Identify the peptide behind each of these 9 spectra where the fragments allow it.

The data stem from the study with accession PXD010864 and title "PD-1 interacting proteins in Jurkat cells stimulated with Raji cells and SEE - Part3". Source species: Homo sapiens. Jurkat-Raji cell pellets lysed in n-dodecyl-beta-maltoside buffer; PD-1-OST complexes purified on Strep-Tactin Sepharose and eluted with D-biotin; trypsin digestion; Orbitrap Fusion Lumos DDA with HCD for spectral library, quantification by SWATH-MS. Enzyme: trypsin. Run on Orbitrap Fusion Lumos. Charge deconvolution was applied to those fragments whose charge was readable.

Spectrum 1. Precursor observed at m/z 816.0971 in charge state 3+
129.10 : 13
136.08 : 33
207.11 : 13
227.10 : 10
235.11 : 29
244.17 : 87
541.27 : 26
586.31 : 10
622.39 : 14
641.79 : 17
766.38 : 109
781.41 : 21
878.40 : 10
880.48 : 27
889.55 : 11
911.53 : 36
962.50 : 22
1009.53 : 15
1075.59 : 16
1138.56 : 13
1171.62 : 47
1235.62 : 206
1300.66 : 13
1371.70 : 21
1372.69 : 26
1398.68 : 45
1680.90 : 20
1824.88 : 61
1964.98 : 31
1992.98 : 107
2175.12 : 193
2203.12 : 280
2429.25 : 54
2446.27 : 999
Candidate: RSPEAPQPVIAMEEPAVPAPLPK + a sodium ion in place of a proton (+21.982 Da) (site open) (low)
Peaks accounted for:
129.10 : 13 <y1-H2O+>
136.08 : 33 <?>
207.11 : 13 <?>
227.10 : 10 <?>
235.11 : 29 <?>
244.17 : 87 <y2+>
541.27 : 26 <b5+>
586.31 : 10 <?>
622.39 : 14 <y6+>
641.79 : 17 <?>
766.38 : 109 <b7+>
781.41 : 21 <?>
878.40 : 10 <?>
880.48 : 27 <?>
889.55 : 11 <y9+>
911.53 : 36 <?>
962.50 : 22 <b9+>
1009.53 : 15 <?>
1075.59 : 16 <b10+>
1138.56 : 13 <?>
1171.62 : 47 <?>
1235.62 : 206 <?>
1300.66 : 13 <y12+>
1371.70 : 21 <y13+>
1372.69 : 26 <?>
1398.68 : 45 <?>
1680.90 : 20 <y16+>
1824.88 : 61 <b17+>
1964.98 : 31 <a19+>
1992.98 : 107 <b19+>
2175.12 : 193 <a21+>
2203.12 : 280 <b21+>
2429.25 : 54 <?>
2446.27 : 999 <precursor+>

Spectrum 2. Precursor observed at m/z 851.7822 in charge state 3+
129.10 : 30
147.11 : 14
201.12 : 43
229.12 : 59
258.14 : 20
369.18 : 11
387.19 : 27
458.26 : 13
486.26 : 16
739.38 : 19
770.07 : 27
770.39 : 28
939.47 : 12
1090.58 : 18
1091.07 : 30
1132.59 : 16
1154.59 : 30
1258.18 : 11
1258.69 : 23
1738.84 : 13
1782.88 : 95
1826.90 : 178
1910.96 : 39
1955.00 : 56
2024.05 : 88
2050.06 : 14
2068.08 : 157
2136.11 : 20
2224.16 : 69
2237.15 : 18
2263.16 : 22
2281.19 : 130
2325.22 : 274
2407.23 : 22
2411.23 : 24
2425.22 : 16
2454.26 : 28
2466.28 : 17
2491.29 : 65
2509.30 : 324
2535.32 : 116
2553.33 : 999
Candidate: VETGVLKPGMVVTFAPVNVTTEVK + a calcium ion in place of two protons (+37.947 Da) (site open) (low)
Peaks accounted for:
129.10 : 30 <y1-H2O+>
147.11 : 14 <y1+>
201.12 : 43 <a2+>
229.12 : 59 <b2+>
258.14 : 20 <internal TGV>
369.18 : 11 <b4-H2O+>
387.19 : 27 <b4+>
458.26 : 13 <a5+>
486.26 : 16 <b5+>
739.38 : 19 <?>
770.07 : 27 <?>
770.39 : 28 <?>
939.47 : 12 <?>
1090.58 : 18 <?>
1091.07 : 30 <?>
1132.59 : 16 <?>
1154.59 : 30 <b22++>
1258.18 : 11 <?>
1258.69 : 23 <?>
1738.84 : 13 <?>
1782.88 : 95 <?>
1826.90 : 178 <y17+>
1910.96 : 39 <?>
1955.00 : 56 <y18+>
2024.05 : 88 <?>
2050.06 : 14 <y19-H2O+>
2068.08 : 157 <y19+>
2136.11 : 20 <?>
2224.16 : 69 <y21+>
2237.15 : 18 <?>
2263.16 : 22 <?>
2281.19 : 130 <?>
2325.22 : 274 <y22+>
2407.23 : 22 <b23+>
2411.23 : 24 <?>
2425.22 : 16 <?>
2454.26 : 28 <y23+>
2466.28 : 17 <?>
2491.29 : 65 <?>
2509.30 : 324 <?>
2535.32 : 116 <?>
2553.33 : 999 <precursor+>

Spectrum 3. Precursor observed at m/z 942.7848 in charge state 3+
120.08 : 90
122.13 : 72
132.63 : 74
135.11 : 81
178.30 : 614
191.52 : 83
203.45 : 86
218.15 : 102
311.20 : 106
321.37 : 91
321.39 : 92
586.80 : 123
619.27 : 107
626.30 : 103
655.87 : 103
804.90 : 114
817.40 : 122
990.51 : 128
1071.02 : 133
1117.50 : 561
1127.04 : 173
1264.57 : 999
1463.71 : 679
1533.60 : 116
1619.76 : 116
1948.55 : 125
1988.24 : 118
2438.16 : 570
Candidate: SGPFGQIFRPDNFVFGQS(fo)GAGNNWAK (low)
Peaks accounted for:
120.08 : 90 <imm. F>
122.13 : 72 <?>
132.63 : 74 <?>
135.11 : 81 <?>
178.30 : 614 <?>
191.52 : 83 <?>
203.45 : 86 <?>
218.15 : 102 <y2+>
311.20 : 106 <?>
321.37 : 91 <?>
321.39 : 92 <?>
586.80 : 123 <?>
619.27 : 107 <?>
626.30 : 103 <?>
655.87 : 103 <?>
804.90 : 114 <?>
817.40 : 122 <y8+>
990.51 : 128 <b9+>
1071.02 : 133 <?>
1117.50 : 561 <y11+>
1127.04 : 173 <y20++>
1264.57 : 999 <y12+>
1463.71 : 679 <b13+>
1533.60 : 116 <?>
1619.76 : 116 <?>
1948.55 : 125 <?>
1988.24 : 118 <?>
2438.16 : 570 <y22+>

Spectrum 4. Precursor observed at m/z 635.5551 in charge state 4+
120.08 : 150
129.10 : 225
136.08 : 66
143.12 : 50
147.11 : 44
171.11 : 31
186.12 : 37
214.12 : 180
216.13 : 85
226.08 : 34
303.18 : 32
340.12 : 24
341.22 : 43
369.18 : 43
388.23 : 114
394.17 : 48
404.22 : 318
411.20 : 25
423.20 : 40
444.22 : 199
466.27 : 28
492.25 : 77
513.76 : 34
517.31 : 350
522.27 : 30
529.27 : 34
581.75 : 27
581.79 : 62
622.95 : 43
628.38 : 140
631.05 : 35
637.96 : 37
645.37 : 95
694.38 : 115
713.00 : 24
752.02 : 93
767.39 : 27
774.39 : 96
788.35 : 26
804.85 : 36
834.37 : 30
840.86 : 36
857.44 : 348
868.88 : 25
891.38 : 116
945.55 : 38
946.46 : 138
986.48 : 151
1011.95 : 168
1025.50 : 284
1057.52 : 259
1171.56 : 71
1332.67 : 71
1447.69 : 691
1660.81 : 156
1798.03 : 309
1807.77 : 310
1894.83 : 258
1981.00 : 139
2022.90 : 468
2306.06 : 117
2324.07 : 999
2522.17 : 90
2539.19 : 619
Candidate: SKAEAESLYQSKYEELQITAGR and a calcium ion in place of two protons (+37.947 Da), position not fixed by the fragments (low)
Peaks accounted for:
120.08 : 150 <?>
129.10 : 225 <?>
136.08 : 66 <imm. Y>
143.12 : 50 <?>
147.11 : 44 <?>
171.11 : 31 <?>
186.12 : 37 <?>
214.12 : 180 <?>
216.13 : 85 <b2+>
226.08 : 34 <?>
303.18 : 32 <y3+>
340.12 : 24 <?>
341.22 : 43 <?>
369.18 : 43 <?>
388.23 : 114 <?>
394.17 : 48 <?>
404.22 : 318 <y4+>
411.20 : 25 <?>
423.20 : 40 <?>
444.22 : 199 <?>
466.27 : 28 <?>
492.25 : 77 <?>
513.76 : 34 <?>
517.31 : 350 <y5+>
522.27 : 30 <?>
529.27 : 34 <?>
581.75 : 27 <?>
581.79 : 62 <y10-NH3++>
622.95 : 43 <?>
628.38 : 140 <?>
631.05 : 35 <precursor-H2O++++>
637.96 : 37 <?>
645.37 : 95 <y6+>
694.38 : 115 <?>
713.00 : 24 <?>
752.02 : 93 <?>
767.39 : 27 <?>
774.39 : 96 <?>
788.35 : 26 <?>
804.85 : 36 <?>
834.37 : 30 <?>
840.86 : 36 <?>
857.44 : 348 <?>
868.88 : 25 <?>
891.38 : 116 <b15++>
945.55 : 38 <?>
946.46 : 138 <?>
986.48 : 151 <?>
1011.95 : 168 <b17++>
1025.50 : 284 <?>
1057.52 : 259 <?>
1171.56 : 71 <?>
1332.67 : 71 <?>
1447.69 : 691 <?>
1660.81 : 156 <?>
1798.03 : 309 <?>
1807.77 : 310 <?>
1894.83 : 258 <b16+>
1981.00 : 139 <?>
2022.90 : 468 <b17+>
2306.06 : 117 <y20-H2O+>
2324.07 : 999 <y20+>
2522.17 : 90 <?>
2539.19 : 619 <precursor+>

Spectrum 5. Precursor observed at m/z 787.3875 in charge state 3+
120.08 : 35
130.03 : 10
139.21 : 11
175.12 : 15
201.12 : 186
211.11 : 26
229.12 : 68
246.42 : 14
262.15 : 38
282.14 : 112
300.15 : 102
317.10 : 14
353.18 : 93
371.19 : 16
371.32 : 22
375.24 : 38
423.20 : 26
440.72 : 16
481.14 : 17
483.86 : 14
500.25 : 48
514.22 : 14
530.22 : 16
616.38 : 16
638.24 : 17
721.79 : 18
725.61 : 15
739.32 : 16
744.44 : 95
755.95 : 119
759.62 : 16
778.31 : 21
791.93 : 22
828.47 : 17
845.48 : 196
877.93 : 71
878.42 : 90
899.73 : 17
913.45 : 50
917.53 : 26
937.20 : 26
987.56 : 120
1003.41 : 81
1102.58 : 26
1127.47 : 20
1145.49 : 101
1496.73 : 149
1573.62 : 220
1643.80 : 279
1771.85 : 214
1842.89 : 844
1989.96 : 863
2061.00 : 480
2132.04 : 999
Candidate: EVAAFAQFGSDLDAATQQLLSR + a sodium ion in place of a proton (+21.982 Da) (site open) (high)
Protein's organism: Homo sapiens
Peaks accounted for:
120.08 : 35 <imm. F>
130.03 : 10 <?>
139.21 : 11 <?>
175.12 : 15 <y1+>
201.12 : 186 <a2+>
211.11 : 26 <b2-H2O+>
229.12 : 68 <b2+>
246.42 : 14 <?>
262.15 : 38 <y2+>
282.14 : 112 <b3-H2O+>
300.15 : 102 <b3+>
317.10 : 14 <?>
353.18 : 93 <b4-H2O+>
371.19 : 16 <b4+>
371.32 : 22 <?>
375.24 : 38 <y3+>
423.20 : 26 <?>
440.72 : 16 <?>
481.14 : 17 <?>
483.86 : 14 <?>
500.25 : 48 <b5-H2O+>
514.22 : 14 <?>
530.22 : 16 <?>
616.38 : 16 <y5+>
638.24 : 17 <?>
721.79 : 18 <?>
725.61 : 15 <?>
739.32 : 16 <?>
744.44 : 95 <y6+>
755.95 : 119 <?>
759.62 : 16 <?>
778.31 : 21 <?>
791.93 : 22 <?>
828.47 : 17 <?>
845.48 : 196 <y7+>
877.93 : 71 <y16-NH3++>
878.42 : 90 <?>
899.73 : 17 <?>
913.45 : 50 <y17-NH3++>
917.53 : 26 <?>
937.20 : 26 <?>
987.56 : 120 <y9+>
1003.41 : 81 <?>
1102.58 : 26 <y10+>
1127.47 : 20 <b11-H2O+>
1145.49 : 101 <b11+>
1496.73 : 149 <y14+>
1573.62 : 220 <?>
1643.80 : 279 <y15+>
1771.85 : 214 <y16+>
1842.89 : 844 <y17+>
1989.96 : 863 <y18+>
2061.00 : 480 <y19+>
2132.04 : 999 <y20+>

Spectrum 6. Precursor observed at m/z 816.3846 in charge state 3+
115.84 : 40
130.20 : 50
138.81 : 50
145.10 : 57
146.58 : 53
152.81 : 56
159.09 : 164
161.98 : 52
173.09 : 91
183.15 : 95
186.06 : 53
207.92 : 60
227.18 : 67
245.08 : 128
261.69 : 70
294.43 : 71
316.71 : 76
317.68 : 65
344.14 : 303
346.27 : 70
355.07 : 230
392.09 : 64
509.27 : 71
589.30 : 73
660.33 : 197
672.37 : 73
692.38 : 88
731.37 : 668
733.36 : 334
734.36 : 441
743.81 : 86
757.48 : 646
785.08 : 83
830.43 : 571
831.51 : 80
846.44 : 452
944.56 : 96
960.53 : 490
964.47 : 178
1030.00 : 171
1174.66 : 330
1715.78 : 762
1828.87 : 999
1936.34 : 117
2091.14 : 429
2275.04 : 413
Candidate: TASEMVLADDNFSTIVAAVEEGR and a sodium ion in place of a proton (+21.982 Da), position not fixed by the fragments (low)
Peaks accounted for:
115.84 : 40 <?>
130.20 : 50 <?>
138.81 : 50 <?>
145.10 : 57 <a2+>
146.58 : 53 <?>
152.81 : 56 <?>
159.09 : 164 <?>
161.98 : 52 <?>
173.09 : 91 <b2+>
183.15 : 95 <?>
186.06 : 53 <?>
207.92 : 60 <?>
227.18 : 67 <?>
245.08 : 128 <?>
261.69 : 70 <?>
294.43 : 71 <?>
316.71 : 76 <?>
317.68 : 65 <?>
344.14 : 303 <?>
346.27 : 70 <?>
355.07 : 230 <?>
392.09 : 64 <?>
509.27 : 71 <?>
589.30 : 73 <y5+>
660.33 : 197 <y6+>
672.37 : 73 <?>
692.38 : 88 <?>
731.37 : 668 <y7+>
733.36 : 334 <?>
734.36 : 441 <?>
743.81 : 86 <?>
757.48 : 646 <?>
785.08 : 83 <?>
830.43 : 571 <y8+>
831.51 : 80 <?>
846.44 : 452 <?>
944.56 : 96 <?>
960.53 : 490 <?>
964.47 : 178 <y18++>
1030.00 : 171 <y19++>
1174.66 : 330 <?>
1715.78 : 762 <y16+>
1828.87 : 999 <y17+>
1936.34 : 117 <?>
2091.14 : 429 <?>
2275.04 : 413 <y21+>

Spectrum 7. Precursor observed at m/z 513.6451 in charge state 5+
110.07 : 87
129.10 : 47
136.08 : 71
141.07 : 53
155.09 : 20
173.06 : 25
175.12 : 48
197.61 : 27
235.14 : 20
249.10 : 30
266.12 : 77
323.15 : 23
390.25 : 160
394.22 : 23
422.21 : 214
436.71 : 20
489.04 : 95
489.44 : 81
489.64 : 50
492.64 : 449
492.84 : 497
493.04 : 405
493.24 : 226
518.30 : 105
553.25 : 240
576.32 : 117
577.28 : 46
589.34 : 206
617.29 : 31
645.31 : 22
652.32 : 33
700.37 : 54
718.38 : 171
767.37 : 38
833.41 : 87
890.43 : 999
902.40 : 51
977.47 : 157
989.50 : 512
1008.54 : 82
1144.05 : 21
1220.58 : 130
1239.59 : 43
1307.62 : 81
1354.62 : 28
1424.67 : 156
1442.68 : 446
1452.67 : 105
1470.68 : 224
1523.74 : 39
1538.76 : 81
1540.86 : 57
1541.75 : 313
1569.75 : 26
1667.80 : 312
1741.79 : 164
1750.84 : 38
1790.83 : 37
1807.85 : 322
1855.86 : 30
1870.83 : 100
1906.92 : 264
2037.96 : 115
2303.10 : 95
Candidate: HQGVMVGM(cam)GQKDSYVGDEAQSKR (low); or HQGVMVGMGQK(cam)DSYVGDEAQSKR (very low)
These differ only in where the modification sits.
Peaks accounted for, assuming the first:
110.07 : 87 <imm. H>
129.10 : 47 <?>
136.08 : 71 <imm. Y>
141.07 : 53 <?>
155.09 : 20 <?>
173.06 : 25 <internal GD>
175.12 : 48 <y1+>
197.61 : 27 <?>
235.14 : 20 <?>
249.10 : 30 <b2-NH3+>
266.12 : 77 <b2+>
323.15 : 23 <b3+>
390.25 : 160 <y3+>
394.22 : 23 <a4+>
422.21 : 214 <b4+>
436.71 : 20 <y8-H2O++>
489.04 : 95 <?>
489.44 : 81 <?>
489.64 : 50 <?>
492.64 : 449 <?>
492.84 : 497 <?>
493.04 : 405 <?>
493.24 : 226 <?>
518.30 : 105 <y4+>
553.25 : 240 <b5+>
576.32 : 117 <?>
577.28 : 46 <?>
589.34 : 206 <y5+>
617.29 : 31 <?>
645.31 : 22 <?>
652.32 : 33 <b6+>
700.37 : 54 <y6-H2O+>
718.38 : 171 <y6+>
767.37 : 38 <?>
833.41 : 87 <y7+>
890.43 : 999 <y8+>
902.40 : 51 <?>
977.47 : 157 <?>
989.50 : 512 <y9+>
1008.54 : 82 <?>
1144.05 : 21 <?>
1220.58 : 130 <?>
1239.59 : 43 <y11+>
1307.62 : 81 <?>
1354.62 : 28 <y12+>
1424.67 : 156 <?>
1442.68 : 446 <?>
1452.67 : 105 <?>
1470.68 : 224 <?>
1523.74 : 39 <?>
1538.76 : 81 <?>
1540.86 : 57 <?>
1541.75 : 313 <?>
1569.75 : 26 <?>
1667.80 : 312 <y15+>
1741.79 : 164 <?>
1750.84 : 38 <?>
1790.83 : 37 <?>
1807.85 : 322 <?>
1855.86 : 30 <y16+>
1870.83 : 100 <?>
1906.92 : 264 <?>
2037.96 : 115 <?>
2303.10 : 95 <?>

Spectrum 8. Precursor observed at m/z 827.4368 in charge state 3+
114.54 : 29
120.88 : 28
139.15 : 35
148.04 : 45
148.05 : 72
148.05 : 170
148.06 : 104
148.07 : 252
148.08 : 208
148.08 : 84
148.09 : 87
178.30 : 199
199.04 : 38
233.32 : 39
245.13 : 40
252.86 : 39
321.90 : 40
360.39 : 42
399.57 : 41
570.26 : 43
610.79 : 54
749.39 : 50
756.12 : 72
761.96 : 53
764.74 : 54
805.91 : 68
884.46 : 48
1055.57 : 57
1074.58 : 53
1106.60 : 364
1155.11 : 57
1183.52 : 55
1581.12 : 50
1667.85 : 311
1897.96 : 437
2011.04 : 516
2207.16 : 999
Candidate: unassigned

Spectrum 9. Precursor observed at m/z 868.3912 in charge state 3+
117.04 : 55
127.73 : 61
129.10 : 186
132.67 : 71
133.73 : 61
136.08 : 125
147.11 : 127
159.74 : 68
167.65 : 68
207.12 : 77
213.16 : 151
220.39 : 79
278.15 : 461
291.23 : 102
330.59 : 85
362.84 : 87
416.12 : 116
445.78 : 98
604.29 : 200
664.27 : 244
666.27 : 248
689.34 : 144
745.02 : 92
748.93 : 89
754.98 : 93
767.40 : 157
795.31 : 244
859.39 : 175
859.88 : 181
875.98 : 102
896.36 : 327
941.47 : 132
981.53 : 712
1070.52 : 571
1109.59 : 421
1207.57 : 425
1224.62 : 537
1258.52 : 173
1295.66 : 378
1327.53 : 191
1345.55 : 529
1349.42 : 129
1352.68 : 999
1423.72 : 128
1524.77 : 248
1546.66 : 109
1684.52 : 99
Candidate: QPC(cam)FLGM(ox)ESC(cam)GIHETTFNSIMK (high)
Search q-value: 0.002 | Specificity: one end was not made by the enzyme
Peaks accounted for:
117.04 : 55 <?>
127.73 : 61 <?>
129.10 : 186 <y1-H2O+>
132.67 : 71 <?>
133.73 : 61 <?>
136.08 : 125 <?>
147.11 : 127 <y1+>
159.74 : 68 <?>
167.65 : 68 <?>
207.12 : 77 <?>
213.16 : 151 <?>
220.39 : 79 <?>
278.15 : 461 <y2+>
291.23 : 102 <?>
330.59 : 85 <?>
362.84 : 87 <?>
416.12 : 116 <?>
445.78 : 98 <?>
604.29 : 200 <y10++>
664.27 : 244 <?>
666.27 : 248 <?>
689.34 : 144 <y12++>
745.02 : 92 <?>
748.93 : 89 <?>
754.98 : 93 <?>
767.40 : 157 <?>
795.31 : 244 <?>
859.39 : 175 <?>
859.88 : 181 <?>
875.98 : 102 <?>
896.36 : 327 <?>
941.47 : 132 <y8+>
981.53 : 712 <?>
1070.52 : 571 <y9+>
1109.59 : 421 <?>
1207.57 : 425 <y10+>
1224.62 : 537 <?>
1258.52 : 173 <?>
1295.66 : 378 <?>
1327.53 : 191 <?>
1345.55 : 529 <?>
1349.42 : 129 <?>
1352.68 : 999 <?>
1423.72 : 128 <?>
1524.77 : 248 <?>
1546.66 : 109 <?>
1684.52 : 99 <?>